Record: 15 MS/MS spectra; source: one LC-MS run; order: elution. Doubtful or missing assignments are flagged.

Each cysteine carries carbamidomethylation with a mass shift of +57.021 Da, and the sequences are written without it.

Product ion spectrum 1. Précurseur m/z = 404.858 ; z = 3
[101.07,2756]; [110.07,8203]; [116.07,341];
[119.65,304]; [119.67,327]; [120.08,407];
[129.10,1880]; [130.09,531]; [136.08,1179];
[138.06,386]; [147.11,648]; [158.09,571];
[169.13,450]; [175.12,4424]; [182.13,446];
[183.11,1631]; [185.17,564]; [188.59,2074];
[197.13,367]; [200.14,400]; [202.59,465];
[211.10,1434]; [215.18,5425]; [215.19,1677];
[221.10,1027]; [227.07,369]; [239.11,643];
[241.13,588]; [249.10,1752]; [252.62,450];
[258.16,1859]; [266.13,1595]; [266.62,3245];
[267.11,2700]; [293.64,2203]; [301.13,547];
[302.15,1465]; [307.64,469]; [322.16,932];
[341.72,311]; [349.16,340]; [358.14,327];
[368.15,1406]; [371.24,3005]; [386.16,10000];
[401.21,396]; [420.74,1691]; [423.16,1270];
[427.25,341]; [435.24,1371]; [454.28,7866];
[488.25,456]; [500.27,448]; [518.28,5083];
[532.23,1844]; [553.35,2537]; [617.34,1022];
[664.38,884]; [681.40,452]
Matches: {"HEHQVM(ox)LM(ox)R": 0.99}
Elemental formula: C49H81N17O15S2
Monoisotopic mass: 1211.5539 Da
Assigned peaks: Imm-Q = 101.07, Imm-H = 110.07, y1-NH3 = 158.09, y1 = 175.12, b3^2 = 202.59, a2 = 239.11, b2-H2O = 249.10, y2-CH4SO = 258.16, b4^2 = 266.62, b2 = 267.11, b5-NH3^2 = 307.64, y2 = 322.16, y3-CH4SO = 371.24, b3-H2O = 386.16, y3 = 435.24, y4-CH4SO = 518.28, b4 = 532.23, y5-CH4SO = 617.34

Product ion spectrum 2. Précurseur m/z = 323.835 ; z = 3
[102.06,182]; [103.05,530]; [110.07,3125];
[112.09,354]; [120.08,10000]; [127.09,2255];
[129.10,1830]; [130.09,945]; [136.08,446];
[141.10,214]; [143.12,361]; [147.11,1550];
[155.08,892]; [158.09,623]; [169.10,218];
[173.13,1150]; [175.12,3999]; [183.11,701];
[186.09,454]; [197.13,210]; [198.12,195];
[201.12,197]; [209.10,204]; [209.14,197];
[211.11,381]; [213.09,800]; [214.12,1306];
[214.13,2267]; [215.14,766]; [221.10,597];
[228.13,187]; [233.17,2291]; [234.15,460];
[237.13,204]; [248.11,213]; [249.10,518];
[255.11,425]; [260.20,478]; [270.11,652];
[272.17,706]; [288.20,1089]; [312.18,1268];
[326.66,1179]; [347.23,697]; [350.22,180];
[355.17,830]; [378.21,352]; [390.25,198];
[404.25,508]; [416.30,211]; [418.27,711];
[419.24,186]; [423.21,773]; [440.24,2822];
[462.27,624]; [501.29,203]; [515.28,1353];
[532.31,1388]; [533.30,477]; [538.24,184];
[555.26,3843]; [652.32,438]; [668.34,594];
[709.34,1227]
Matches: {"FIGPDQHR": 0.99}
Elemental formula: C43H64N14O12
Monoisotopic mass: 968.4828 Da
Protein: Small ribosomal subunit protein mS39 (PTCD3, Q96EY7)
Assigned peaks: Imm-H = 110.07, Imm-R-NH3 = 112.09, Imm-F = 120.08, internal GP-CO = 127.09, internal GP = 155.08, y1-NH3 = 158.09, y1 = 175.12, internal PD = 213.09, a2 = 233.17, internal GPD = 270.11, y2 = 312.18, y5^2 = 326.66, y6^2 = 355.17, y3-NH3 = 423.21, y3 = 440.24, y4-NH3 = 538.24, y4 = 555.26, y5 = 652.32, y6 = 709.34

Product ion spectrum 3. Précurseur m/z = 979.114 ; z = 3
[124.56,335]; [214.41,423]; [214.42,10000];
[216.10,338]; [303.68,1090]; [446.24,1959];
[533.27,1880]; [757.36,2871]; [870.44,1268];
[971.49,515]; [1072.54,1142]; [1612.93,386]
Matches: {"LSQNSM(ox)HSSPASSNYQQTTISHSPSSR": 0.60}
Assigned peaks: internal SQ = 216.10, y4 = 446.24, y5 = 533.27, y7 = 757.36, y8 = 870.44, y9 = 971.49, y10 = 1072.54

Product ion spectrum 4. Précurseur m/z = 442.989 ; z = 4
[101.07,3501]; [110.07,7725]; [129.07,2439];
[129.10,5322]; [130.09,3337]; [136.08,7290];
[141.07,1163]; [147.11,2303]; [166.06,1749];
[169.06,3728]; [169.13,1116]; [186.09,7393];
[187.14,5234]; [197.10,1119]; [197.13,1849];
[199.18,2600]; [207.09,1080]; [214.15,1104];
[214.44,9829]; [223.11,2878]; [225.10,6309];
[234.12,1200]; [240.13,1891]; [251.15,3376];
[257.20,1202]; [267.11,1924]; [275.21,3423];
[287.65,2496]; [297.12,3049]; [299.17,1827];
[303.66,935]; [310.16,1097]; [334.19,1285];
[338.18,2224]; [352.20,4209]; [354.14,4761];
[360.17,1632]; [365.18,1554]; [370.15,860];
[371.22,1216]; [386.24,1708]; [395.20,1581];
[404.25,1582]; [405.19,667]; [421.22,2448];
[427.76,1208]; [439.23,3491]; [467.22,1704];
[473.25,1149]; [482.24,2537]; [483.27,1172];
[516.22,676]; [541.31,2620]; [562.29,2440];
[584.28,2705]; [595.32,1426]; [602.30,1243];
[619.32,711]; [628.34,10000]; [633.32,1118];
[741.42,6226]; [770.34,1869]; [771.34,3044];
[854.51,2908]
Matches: {"TIHSYQGQIISHEKK": 0.99}
Elemental formula: C78H125N23O24
Monoisotopic mass: 1767.9268 Da
Protein: Melanoma inhibitory activity protein 2 (MIA2, Q96PC5)
Assigned peaks: Imm-Q = 101.07, Imm-H = 110.07, y1-H2O = 129.10, y1-NH3 = 130.09, Imm-Y = 136.08, y1 = 147.11, internal QG = 186.09, a2 = 187.14, internal HS-CO = 197.10, b2-H2O = 197.13, internal HS-H2O = 207.09, internal HS = 225.10, internal IH = 251.15, y2-H2O = 257.20, internal HE = 267.11, y2 = 275.21, internal GQI = 299.17, b3-H2O = 334.19, internal IHS = 338.18, b3 = 352.20, internal SHE = 354.14, y6^2 = 371.22, y3-H2O = 386.24, internal HEK = 395.20, y3 = 404.25, b4-H2O = 421.22, y7^2 = 427.76, b4 = 439.23, internal ISHE = 467.22, y12^3 = 473.25, internal SHEK = 482.24, y8-NH3^2 = 483.27, internal HSYQ = 516.22, y4 = 541.31, b10-H2O^2 = 562.29, b5-H2O = 584.28, b5 = 602.30, y5 = 628.34, y6 = 741.42, b7-NH3 = 770.34, y7 = 854.51

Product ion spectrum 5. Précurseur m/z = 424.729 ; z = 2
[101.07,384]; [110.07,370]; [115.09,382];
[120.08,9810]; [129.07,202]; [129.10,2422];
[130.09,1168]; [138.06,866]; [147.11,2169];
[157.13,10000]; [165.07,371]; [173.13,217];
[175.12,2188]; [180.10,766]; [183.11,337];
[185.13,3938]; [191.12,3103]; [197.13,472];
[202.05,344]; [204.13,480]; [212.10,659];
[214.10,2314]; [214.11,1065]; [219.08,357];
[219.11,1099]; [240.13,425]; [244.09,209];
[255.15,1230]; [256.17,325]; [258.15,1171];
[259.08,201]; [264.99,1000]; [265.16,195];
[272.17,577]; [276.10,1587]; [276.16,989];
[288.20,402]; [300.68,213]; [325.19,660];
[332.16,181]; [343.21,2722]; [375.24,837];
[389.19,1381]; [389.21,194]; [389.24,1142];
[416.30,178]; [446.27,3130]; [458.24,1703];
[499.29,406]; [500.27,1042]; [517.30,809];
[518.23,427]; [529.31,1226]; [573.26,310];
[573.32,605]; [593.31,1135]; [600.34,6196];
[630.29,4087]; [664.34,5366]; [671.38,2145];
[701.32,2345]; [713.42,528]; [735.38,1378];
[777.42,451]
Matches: {"ALM(ox)QLEK": 0.99}
Elemental formula: C36H65N9O12S
Monoisotopic mass: 847.4473 Da
Assigned peaks: Imm-Q = 101.07, y1-H2O = 129.10, y1-NH3 = 130.09, y1 = 147.11, a2 = 157.13, b2 = 185.13, y2-H2O = 258.15, y2 = 276.16, b3 = 332.16, internal LM(ox)Q = 389.19, y6^2 = 389.21, y3 = 389.24, y4-H2O = 499.29, y4-NH3 = 500.27, y4 = 517.30, internal M(ox)QLE = 518.23, y5 = 664.34, y6-CH4SO = 713.42, y6 = 777.42

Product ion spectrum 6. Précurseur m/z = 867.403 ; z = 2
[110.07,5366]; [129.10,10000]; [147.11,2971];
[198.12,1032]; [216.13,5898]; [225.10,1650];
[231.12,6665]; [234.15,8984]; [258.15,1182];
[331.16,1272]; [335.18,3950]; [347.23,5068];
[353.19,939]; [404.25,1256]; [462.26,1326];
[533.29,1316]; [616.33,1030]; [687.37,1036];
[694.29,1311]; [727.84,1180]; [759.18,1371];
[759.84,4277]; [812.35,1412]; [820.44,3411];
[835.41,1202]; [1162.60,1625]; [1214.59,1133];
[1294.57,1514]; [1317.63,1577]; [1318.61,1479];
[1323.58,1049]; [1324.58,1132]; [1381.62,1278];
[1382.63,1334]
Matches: {"SKHSEQDELM(ox)ADISK": 0.99}
Elemental formula: C70H116N20O29S
Monoisotopic mass: 1732.7938 Da
Protein: Melanoma inhibitory activity protein 2 (MIA2, Q96PC5)
Assigned peaks: Imm-H = 110.07, y1-H2O = 129.10, y1 = 147.11, b2-H2O = 198.12, b2 = 216.13, internal HS = 225.10, y2 = 234.15, b3-H2O = 335.18, y3 = 347.23, b3 = 353.19, y4 = 462.26, y5 = 533.29, y6-CH4SO = 616.33, b12^2 = 694.29, y13-CH4SO^2 = 727.84, y13^2 = 759.84, b7 = 812.35, prec-CH4SO^2 = 835.41, y11 = 1294.57, b12-CH4SO = 1323.58, b12-CH4SO+i = 1324.58, y12 = 1381.62, y12+i = 1382.63

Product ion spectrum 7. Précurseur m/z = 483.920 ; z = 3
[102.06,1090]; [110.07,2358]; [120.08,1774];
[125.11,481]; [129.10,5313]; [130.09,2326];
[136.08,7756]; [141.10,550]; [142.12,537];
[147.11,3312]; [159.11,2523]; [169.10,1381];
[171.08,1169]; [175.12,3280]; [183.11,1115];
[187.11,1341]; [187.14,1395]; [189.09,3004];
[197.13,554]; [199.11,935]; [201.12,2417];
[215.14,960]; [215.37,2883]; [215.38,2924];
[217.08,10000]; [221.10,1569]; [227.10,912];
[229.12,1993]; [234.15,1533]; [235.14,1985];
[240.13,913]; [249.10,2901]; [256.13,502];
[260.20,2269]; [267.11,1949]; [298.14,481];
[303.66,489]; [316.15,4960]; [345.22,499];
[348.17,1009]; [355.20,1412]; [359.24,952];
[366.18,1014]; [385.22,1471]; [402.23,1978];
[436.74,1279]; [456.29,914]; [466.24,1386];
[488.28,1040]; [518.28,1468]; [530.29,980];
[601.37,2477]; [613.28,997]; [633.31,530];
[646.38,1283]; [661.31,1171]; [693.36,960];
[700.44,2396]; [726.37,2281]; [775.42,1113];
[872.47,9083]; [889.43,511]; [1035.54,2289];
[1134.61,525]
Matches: {"VSEVYPEKEELK": 0.99}
Elemental formula: C65H104N14O23
Monoisotopic mass: 1448.7399 Da
Protein: Solute carrier family 2, facilitated glucose transporter member 5 (SLC2A5, P22732)
Assigned peaks: Imm-E = 102.06, y1-H2O = 129.10, y1-NH3 = 130.09, Imm-Y = 136.08, y1 = 147.11, a2 = 159.11, b2-H2O = 169.10, b2 = 187.11, y2 = 260.20, b3-H2O = 298.14, b3 = 316.15, internal PEK = 355.20, y7^2 = 436.74, y4 = 518.28, internal PEKEE = 613.28, y5 = 646.38, internal PEKEEL = 726.37, y6 = 775.42, y7 = 872.47, y8 = 1035.54, y9 = 1134.61

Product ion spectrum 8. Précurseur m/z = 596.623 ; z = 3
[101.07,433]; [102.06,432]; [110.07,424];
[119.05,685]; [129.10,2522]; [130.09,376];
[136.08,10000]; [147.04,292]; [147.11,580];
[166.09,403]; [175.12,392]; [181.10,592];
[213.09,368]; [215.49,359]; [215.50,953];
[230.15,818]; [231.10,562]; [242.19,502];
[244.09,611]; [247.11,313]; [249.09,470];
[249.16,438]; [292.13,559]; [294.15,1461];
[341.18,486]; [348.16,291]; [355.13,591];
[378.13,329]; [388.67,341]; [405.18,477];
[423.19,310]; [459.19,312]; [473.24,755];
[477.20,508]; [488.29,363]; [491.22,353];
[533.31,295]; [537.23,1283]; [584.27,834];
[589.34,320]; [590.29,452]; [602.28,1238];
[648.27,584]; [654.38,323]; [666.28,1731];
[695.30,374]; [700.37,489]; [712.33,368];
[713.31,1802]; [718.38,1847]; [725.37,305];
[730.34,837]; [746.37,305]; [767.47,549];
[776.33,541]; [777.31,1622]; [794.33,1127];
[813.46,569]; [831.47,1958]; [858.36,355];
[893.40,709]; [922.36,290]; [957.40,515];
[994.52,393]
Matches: {"LKVM(ox)TELYQENEM(ox)K": 0.99}
Elemental formula: C76H126N18O27S2
Monoisotopic mass: 1786.8481 Da
Assigned peaks: Imm-Q = 101.07, Imm-E = 102.06, y1-H2O = 129.10, y1-NH3 = 130.09, Imm-Y = 136.08, y1 = 147.11, internal TE-H2O = 213.09, y2-CH4SO = 230.15, internal TE = 231.10, b2 = 242.19, internal EN = 244.09, internal VM(ox) = 247.11, internal M(ox)T = 249.09, internal YQ = 292.13, y2 = 294.15, internal VM(ox)T = 348.16, internal M(ox)TE = 378.13, y6-H2O^2 = 388.67, y3-H2O = 405.18, y3 = 423.19, y4-CH4SO = 473.24, internal VM(ox)TE = 477.20, b4 = 488.29, internal M(ox)TEL = 491.22, y4 = 537.23, b5 = 589.34, y5-CH4SO = 602.28, y5-H2O = 648.27, b6-CH4SO = 654.38, y5 = 666.28, b6-H2O = 700.37, b6 = 718.38, y6-CH4SO = 730.34, b7-CH4SO = 767.47, y6-H2O = 776.33, y6-NH3 = 777.31, y6 = 794.33, b7-H2O = 813.46, b7 = 831.47, y7-CH4SO = 893.40, y7 = 957.40, b8 = 994.52

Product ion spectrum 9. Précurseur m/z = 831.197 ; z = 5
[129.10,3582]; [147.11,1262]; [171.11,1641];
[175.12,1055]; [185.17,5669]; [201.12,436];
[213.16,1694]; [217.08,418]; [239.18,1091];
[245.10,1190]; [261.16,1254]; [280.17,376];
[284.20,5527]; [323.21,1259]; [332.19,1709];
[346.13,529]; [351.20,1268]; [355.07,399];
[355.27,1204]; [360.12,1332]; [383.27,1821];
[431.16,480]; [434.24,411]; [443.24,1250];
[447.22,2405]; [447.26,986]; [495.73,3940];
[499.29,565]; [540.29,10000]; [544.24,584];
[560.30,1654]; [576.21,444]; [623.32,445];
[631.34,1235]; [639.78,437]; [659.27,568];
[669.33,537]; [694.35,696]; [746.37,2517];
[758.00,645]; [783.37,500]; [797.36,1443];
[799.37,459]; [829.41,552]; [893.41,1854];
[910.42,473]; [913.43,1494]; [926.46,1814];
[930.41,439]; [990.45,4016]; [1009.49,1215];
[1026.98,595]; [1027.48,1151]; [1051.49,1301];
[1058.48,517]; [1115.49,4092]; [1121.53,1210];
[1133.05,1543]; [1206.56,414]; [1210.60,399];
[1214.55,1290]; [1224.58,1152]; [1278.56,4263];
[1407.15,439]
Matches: {"VIGDTHASEVSQKPNTEKDLDPGPVTTEDTPM(ox)DAIDANK": 0.90}
Elemental formula: C173H279N47O69S
Monoisotopic mass: 4150.9488 Da
Protein: Transport and Golgi organization protein 1 homolog (MIA3, Q5JRA6)
Assigned peaks: y1-H2O = 129.10, y1 = 147.11, a2 = 185.17, b2 = 213.16, y2 = 261.16, y3 = 332.19, internal TED = 346.13, internal PGPV = 351.20, internal PM(ox)D = 360.12, internal PM(ox)DA = 431.16, y4 = 447.22, y9^2 = 495.73, internal PM(ox)DAI = 544.24, y5 = 560.30, b6 = 623.32, y6 = 631.34, internal PM(ox)DAID = 659.27, b7 = 694.35, y7 = 746.37, y8-CH4SO = 829.41, y8 = 893.41, b9 = 910.42, y9-CH4SO = 926.46, y9 = 990.45, b10 = 1009.49, b21^2 = 1133.05, b12 = 1224.58

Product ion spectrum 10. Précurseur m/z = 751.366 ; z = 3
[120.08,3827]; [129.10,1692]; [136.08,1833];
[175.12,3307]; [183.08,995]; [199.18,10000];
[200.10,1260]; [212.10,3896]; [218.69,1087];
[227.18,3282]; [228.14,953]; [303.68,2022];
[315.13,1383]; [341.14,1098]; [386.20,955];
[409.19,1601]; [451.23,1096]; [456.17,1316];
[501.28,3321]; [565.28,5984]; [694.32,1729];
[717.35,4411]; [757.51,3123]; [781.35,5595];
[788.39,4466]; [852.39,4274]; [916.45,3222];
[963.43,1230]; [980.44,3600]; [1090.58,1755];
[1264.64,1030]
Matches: {"ILPNEDDKFTVQASEGVSM(ox)R": 0.90}
Elemental formula: C95H154N26O35S
Monoisotopic mass: 2251.0791 Da
Protein: Phosphatidylinositol 3,4,5-trisphosphate 5-phosphatase 1 (INPP5D, Q92835)
Assigned peaks: Imm-F = 120.08, y1 = 175.12, a2 = 199.18, internal QA = 200.10, internal PN = 212.10, b2 = 227.18, internal VQ = 228.14, internal PNE = 341.14, internal VQAS = 386.20, y3 = 409.19, internal PNED = 456.17, y5-CH4SO = 501.28, y5 = 565.28, y6 = 694.32, y7-CH4SO = 717.35, y7 = 781.35, y8-CH4SO = 788.39, y8 = 852.39, y9-CH4SO = 916.45, y9-NH3 = 963.43, y9 = 980.44

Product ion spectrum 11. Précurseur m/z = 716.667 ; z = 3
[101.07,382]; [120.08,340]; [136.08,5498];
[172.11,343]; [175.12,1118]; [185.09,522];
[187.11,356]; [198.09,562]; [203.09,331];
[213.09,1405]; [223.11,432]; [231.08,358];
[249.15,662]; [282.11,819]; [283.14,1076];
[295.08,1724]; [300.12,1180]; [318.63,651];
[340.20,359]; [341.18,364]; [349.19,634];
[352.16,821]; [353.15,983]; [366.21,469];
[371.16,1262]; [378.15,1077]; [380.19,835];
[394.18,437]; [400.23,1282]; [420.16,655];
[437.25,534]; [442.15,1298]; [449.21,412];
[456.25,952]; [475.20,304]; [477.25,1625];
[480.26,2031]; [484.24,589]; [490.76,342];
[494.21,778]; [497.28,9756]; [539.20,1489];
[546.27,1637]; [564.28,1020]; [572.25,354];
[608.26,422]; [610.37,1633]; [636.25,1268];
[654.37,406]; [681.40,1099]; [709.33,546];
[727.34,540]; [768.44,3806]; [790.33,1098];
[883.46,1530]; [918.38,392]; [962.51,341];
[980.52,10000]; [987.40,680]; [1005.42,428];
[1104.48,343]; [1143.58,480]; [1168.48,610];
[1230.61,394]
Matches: {"M(ox)M(ox)FPPPGQSYPDSALPPQR": 0.99}
Elemental formula: C95H142N24O29S2
Monoisotopic mass: 2146.9816 Da
Assigned peaks: Imm-Q = 101.07, Imm-F = 120.08, Imm-Y = 136.08, y1 = 175.12, internal PD-CO = 185.09, internal PD = 213.09, b2-CH4SO = 231.08, y4^2 = 249.15, internal PDS-H2O = 282.11, internal PGQ = 283.14, b2 = 295.08, internal PDS = 300.12, internal PPPG = 349.19, internal PDSA = 371.16, b3-CH4SO = 378.15, internal PPGQ = 380.19, y3 = 400.23, b3 = 442.15, b4-CH4SO = 475.20, internal PPPGQ = 477.25, y4-NH3 = 480.26, internal PDSAL = 484.24, y9^2 = 490.76, y4 = 497.28, b4 = 539.20, internal PPPGQS = 564.28, b5-CH4SO = 572.25, a5 = 608.26, y5 = 610.37, b5 = 636.25, y6 = 681.40, y7 = 768.44, b7 = 790.33, y8 = 883.46, b8 = 918.38, y9-H2O = 962.51, y9 = 980.52, b9-H2O = 987.40, b9 = 1005.42, b10-CH4SO = 1104.48, y10 = 1143.58, b10 = 1168.48, y11 = 1230.61

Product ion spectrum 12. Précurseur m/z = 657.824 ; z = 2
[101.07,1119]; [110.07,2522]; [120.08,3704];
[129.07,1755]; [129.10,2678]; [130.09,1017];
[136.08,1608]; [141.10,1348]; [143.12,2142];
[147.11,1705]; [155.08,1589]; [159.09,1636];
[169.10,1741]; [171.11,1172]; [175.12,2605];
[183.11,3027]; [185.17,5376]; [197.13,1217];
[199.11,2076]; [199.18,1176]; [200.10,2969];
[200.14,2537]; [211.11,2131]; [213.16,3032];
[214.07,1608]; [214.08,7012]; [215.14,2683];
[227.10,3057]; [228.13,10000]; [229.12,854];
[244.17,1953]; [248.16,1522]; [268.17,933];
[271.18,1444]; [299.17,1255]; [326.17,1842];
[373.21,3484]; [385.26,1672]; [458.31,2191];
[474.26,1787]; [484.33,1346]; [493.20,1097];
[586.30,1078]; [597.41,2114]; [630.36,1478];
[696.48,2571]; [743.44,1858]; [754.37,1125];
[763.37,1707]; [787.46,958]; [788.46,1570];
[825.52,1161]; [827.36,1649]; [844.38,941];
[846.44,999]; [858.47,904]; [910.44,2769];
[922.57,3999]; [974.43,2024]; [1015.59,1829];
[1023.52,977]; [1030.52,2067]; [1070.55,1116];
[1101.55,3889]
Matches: {"LNIFDM(ox)M(ox)AVTK": 0.99}
Elemental formula: C57H95N13O18S2
Monoisotopic mass: 1313.6359 Da
Protein: Small ribosomal subunit protein mS31 (MRPS31, Q92665)
Assigned peaks: Imm-F = 120.08, y1-H2O = 129.10, y1-NH3 = 130.09, y1 = 147.11, a2 = 200.14, b2-NH3 = 211.11, b2 = 228.13, y2 = 248.16, y7-CH4SO = 763.37, y7 = 827.36, y8-CH4SO = 910.44, y8 = 974.43, y9-CH4SO = 1023.52
Apparently also in the isolation window: GAAVNLTLVTPEK (2+), giving b2 = 129.07, b3 = 200.10, b4 = 299.17, y3 = 373.21, y4 = 474.26, y7 = 787.46

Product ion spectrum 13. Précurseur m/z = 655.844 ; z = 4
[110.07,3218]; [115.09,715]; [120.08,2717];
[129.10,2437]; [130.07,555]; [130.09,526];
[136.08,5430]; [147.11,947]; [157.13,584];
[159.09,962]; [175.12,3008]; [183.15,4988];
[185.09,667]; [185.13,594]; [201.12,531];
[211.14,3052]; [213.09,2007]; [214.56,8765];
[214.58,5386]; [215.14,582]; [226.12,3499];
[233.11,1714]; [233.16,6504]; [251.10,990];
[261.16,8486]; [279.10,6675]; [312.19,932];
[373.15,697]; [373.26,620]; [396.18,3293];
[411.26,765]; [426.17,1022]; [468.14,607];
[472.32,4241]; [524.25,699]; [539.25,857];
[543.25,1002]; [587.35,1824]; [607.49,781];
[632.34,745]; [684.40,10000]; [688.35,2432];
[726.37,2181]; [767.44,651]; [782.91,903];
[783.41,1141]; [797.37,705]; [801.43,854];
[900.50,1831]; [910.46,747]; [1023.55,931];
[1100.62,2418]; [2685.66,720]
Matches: {"VTDHATTALLHYQLPQM(ox)PDVVVR": 0.99}
Elemental formula: C116H186N32O35S
Monoisotopic mass: 2619.3479 Da
Assigned peaks: Imm-H = 110.07, Imm-Y = 136.08, y1 = 175.12, b2 = 201.12, internal PQM(ox) = 373.15, y3 = 373.26, y4 = 472.32, b5 = 524.25, y5 = 587.35, y16^3 = 632.34, y6 = 684.40, b13^2 = 726.37, y7-CH4SO = 767.44, b14^2 = 782.91, b14^2+i = 783.41, b8 = 797.37, b9 = 910.46, b10 = 1023.55

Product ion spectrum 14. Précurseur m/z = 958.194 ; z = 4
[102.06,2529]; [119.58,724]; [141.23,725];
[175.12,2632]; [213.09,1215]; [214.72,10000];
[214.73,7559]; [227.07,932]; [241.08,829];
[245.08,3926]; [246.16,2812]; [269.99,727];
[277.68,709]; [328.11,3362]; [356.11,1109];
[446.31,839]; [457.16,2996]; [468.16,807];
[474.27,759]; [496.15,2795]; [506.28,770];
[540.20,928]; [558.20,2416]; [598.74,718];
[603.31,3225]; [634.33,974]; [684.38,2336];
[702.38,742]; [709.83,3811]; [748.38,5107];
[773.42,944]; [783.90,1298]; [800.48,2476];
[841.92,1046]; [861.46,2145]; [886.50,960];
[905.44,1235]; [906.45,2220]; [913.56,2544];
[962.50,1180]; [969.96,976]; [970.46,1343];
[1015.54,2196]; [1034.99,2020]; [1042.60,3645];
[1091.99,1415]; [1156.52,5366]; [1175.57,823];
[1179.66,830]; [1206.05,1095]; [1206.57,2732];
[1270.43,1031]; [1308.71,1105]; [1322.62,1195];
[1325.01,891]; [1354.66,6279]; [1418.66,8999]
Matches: {"RAFLQAILEHEEENEEEDEVPDDETLNQM(ox)IAR at M+1": 0.90}
Elemental formula: C160H250N44O63S
Monoisotopic mass: 3827.7432 Da
Assigned peaks: Imm-E = 102.06, y1 = 175.12, internal PD = 213.09, internal ED-H2O = 227.07, internal ED = 245.08, y2 = 246.16, internal PDD = 328.11, internal PDDE = 457.16, y4 = 506.28, internal PDDET = 558.20, y5 = 634.33, y6-CH4SO = 684.38, y12^2 = 709.83, y6 = 748.38, b13^2 = 783.90, b7 = 800.48, y7 = 861.46, b15^2 = 905.44, b8 = 913.56, y8 = 962.50, b16^2 = 969.96, b16^2+i = 970.46, b9 = 1042.60, b18^2 = 1091.99, b19^2 = 1156.52, b10 = 1179.66, b20^2 = 1206.05, y10 = 1206.57, b11 = 1308.71, y12-CH4SO = 1354.66, y12 = 1418.66

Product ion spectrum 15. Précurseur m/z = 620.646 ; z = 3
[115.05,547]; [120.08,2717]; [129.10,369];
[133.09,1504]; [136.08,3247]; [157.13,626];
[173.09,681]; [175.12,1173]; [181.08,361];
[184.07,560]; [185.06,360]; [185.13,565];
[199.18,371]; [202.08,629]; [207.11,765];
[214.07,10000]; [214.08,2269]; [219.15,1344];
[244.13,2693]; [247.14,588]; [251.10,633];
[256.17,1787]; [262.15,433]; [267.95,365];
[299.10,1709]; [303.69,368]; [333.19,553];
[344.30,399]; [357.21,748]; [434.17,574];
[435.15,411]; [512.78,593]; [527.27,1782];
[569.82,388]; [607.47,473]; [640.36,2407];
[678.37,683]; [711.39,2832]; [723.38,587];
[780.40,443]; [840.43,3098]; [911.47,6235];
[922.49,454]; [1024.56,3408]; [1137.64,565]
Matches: {"M(ox)LFDEAIISASSYQLR": 0.90}
Elemental formula: C82H130N20O27S
Monoisotopic mass: 1858.9135 Da
Assigned peaks: Imm-F = 120.08, Imm-Y = 136.08, y1 = 175.12, y9^2 = 512.78, y8 = 911.47, y9 = 1024.56, y10 = 1137.64

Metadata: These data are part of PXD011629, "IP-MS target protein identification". Monoclonal antibodies were used to immunoprecipitate their target proteins from cell culture extracts, maize or zebrafish tissue lysates. The specific bands, identified by comparison with a negative antibody control on SDS-PAGE and Western blot, were excised and analysed by LC-MS/MS to identify the antigen. Sample conditions: material: SDS-PAGE gel band of immunoprecipitate; treatment: immunoprecipitation with monoclonal antibody; extract: antibody pull-down, in-gel digest. The proteins underwent trypsin digestion. The method of fragmentation was HCD.